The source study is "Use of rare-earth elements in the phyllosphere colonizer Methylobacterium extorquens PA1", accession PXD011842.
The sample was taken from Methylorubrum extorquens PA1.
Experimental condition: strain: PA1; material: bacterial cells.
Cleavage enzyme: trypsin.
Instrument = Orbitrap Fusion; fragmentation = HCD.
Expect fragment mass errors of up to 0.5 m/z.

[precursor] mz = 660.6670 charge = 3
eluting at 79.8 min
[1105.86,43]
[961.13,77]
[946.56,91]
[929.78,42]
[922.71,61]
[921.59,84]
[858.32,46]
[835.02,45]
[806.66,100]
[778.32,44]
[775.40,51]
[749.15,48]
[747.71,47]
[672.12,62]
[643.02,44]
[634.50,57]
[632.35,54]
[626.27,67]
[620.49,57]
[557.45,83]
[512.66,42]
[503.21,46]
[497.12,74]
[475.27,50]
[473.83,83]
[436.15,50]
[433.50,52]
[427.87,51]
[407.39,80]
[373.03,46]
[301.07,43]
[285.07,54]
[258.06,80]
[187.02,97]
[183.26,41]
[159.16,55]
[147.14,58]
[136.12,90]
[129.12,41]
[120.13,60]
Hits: {"HFVIYDNGLDGEAAAFLK": "almost certain"}
Chemical formula: C92H134N22O27
Calculated monoisotopic mass: 1978.9789 Da
Error: +0.1 ppm
Backbone bonds with an ion: 8 of 17
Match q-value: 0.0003
Measured neutral mass: 1978.979 Da
Order taken from the database: H1-F2, V3-D6, N7-G8, G11-E12, F16-L17
Identified fragments:
* 120.13 = F immonium
* 129.12 = y1-H2O
* 136.12 = Y immonium
* 147.14 = y1
* 285.07 = b2
* 407.39 = y3
* 473.83 = b8^2
* 620.49 = y6
* 775.40 = b6
* 806.66 = y8
* 921.59 = y9
* 922.71 = y9 13C
* 946.56 = b8